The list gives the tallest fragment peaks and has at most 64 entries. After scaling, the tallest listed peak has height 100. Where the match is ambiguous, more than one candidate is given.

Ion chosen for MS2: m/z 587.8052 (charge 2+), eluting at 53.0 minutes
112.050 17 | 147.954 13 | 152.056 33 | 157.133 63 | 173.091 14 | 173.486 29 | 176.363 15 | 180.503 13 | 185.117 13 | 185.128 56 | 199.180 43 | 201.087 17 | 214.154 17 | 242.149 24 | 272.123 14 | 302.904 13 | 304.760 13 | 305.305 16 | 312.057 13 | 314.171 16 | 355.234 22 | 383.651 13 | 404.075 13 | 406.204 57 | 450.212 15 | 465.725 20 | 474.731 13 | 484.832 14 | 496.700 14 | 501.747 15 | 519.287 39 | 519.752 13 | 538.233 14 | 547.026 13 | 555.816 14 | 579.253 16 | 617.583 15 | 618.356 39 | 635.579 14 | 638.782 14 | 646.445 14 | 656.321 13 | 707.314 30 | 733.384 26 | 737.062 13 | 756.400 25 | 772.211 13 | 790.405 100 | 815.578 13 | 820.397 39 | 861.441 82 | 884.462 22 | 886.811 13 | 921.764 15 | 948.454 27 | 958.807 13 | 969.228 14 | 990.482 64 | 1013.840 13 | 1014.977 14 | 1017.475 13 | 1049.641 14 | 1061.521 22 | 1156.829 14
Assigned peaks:
y4 406.20
y5 519.29
y6 618.36
y7 733.38
y8 790.41
y9 861.44
y10 990.48
y11 1061.52
b2 185.13
b3 314.17
b7 656.32
a2 157.13
int(AEA) 272.12
Peptide candidates:
  LAEAGDVLGSSR [near certain]
Matched intensity: 40%; Backbone bonds with an ion: 8 of 11; Organism: Chlamydomonas reinhardtii; Neutral mass: 1173.596 Da

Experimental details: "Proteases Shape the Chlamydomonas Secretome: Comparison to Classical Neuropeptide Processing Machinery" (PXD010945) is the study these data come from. Sample origin: Chlamydomonas reinhardtii. Sample details: material: soluble secretome of mating gametes; extract: SDS-PAGE gel slice, tryptic digest. The proteins underwent trypsin digestion. MS instrument: Orbitrap Fusion.